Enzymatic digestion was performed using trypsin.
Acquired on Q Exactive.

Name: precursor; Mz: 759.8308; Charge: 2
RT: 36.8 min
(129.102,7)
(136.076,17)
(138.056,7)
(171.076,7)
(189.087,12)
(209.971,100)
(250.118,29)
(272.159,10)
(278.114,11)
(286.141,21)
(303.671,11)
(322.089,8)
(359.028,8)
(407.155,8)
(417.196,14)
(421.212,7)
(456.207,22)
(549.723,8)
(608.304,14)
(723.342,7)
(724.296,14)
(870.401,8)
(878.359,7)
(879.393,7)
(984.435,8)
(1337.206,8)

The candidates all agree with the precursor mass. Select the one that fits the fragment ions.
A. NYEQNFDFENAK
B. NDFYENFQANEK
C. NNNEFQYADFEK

NYEQNFDFENAK, labeled A. Series b and y, matched ions: 6 for A, 0 for B and 0 for C.

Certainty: almost certain
Assigned peaks:
  250.118 a2
  136.076 imm. Y
  608.304 y5
  278.114 b2
  407.155 b3
  984.435 y8
  870.401 y7
  723.342 y6
  129.102 y1-H2O